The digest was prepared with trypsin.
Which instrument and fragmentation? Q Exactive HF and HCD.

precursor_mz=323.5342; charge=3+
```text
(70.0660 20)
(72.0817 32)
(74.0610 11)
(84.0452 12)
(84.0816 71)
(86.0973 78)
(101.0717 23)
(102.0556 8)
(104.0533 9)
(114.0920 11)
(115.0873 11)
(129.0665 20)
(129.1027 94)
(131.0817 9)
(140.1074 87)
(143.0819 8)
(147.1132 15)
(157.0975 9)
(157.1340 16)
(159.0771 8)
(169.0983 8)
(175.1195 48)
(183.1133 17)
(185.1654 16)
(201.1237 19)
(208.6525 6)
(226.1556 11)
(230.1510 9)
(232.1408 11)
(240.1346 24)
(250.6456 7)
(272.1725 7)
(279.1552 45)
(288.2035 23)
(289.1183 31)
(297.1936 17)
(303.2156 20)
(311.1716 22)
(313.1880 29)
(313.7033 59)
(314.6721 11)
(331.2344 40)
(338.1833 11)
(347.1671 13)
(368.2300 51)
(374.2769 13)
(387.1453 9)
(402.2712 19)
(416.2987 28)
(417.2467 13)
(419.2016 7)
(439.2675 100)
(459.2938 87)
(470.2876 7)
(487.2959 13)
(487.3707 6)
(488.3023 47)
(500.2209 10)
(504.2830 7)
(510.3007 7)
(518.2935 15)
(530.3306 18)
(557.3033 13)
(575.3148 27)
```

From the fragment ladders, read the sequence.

Neutral precursor mass: 967.581 Da, from m/z 323.5342 at charge 3+.

The y series goes from the C-terminus, and its starting value is water plus a proton (19.018):
y1 147.1132: +128.0954 = K
y 331.2344: +184.1212 = a mass that would fit A + L/I
y 402.2712: +71.0368 = A
y 459.2938: +57.0226 = G
y 530.3306: +71.0368 = A
From the final y ion to the full peptide (MH+): 438.26 = a gap of unknown composition

With a proton (1.007) as the starting point, the b ladder from the N-terminus reads:
b2 226.1556: +225.1483 = a mass that would fit K + P
b3 297.1936: +71.0380 = A
b4 368.2300: +71.0364 = A
b5 439.2675: +71.0375 = A
b6 510.3007: +71.0332 = A

Reading, N- to C-terminus: [gap 225.1483]AAAAGA[gap 184.1212]K (unresolved stretches are given as masses).

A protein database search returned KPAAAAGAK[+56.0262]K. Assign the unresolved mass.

- KP: calculated 225.148, observed 225.1483
- K[+56.0262]: calculated 184.121, observed 184.1212
Calculated mass 967.581 Da; observed 967.581 Da.

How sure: probable, 85%
Peak labels: 70.0660 [imm. P], 74.0610 [y1(2+)], 84.0816 [imm. K-NH3], 129.1027 [y1-H2O], 147.1132 [y1], 226.1556 [b2], 230.1510 [y4(2+)], 240.1346 [internal PAA], 297.1936 [b3], 311.1716 [b8-NH3(2+)], 313.1880 [internal GAK[+56.0262]], 331.2344 [y2], 368.2300 [b4], 402.2712 [y3], 439.2675 [b5], 459.2938 [y4], 510.3007 [b6], 530.3306 [y5]